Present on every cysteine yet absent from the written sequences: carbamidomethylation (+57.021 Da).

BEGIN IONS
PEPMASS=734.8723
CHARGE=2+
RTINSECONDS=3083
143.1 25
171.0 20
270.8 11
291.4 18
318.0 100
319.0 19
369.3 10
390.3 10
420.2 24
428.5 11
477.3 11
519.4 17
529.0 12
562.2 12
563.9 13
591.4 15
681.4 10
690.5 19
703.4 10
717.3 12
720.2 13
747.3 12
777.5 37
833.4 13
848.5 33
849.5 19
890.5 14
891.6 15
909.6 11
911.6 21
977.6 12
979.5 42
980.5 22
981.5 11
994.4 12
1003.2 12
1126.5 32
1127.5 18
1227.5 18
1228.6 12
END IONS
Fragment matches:
291.4,y3+
420.2,y4+
519.4,y5+
747.3,y7+
848.5,y8+
979.5,y9+
1126.5,y10+
563.9,y10++
1227.5,y11+
171.0,b2+
143.1,a2+
849.5,y8+ isotope
980.5,y9+ isotope
1127.5,y10+ isotope
1228.6,y11+ isotope
Top hit: GIATFMTDLVEGSK
Conf.: 99%
Next best: none in contention
Modifications: none
Elemental formula: C64H105N15O22S
Calculated monoisotopic mass: 1467.7279 Da
Observed mass: 1467.730 Da
Residues whose order the peaks leave open: G1-I2, D8-L9, G12-K14

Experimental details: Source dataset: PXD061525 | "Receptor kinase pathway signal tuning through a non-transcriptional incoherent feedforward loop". Species of origin: Arabidopsis thaliana. Conditions of this sample: treatment: CLE45 peptide; material: roots; dose: 20 nM; time: 3 h treatment; extract: anti-GFP immunoprecipitate, gel lane 15-250 kDa. Digestion was done with trypsin. Spectra from Orbitrap Fusion. Fragment masses are of low resolution, good to about 0.5 m/z.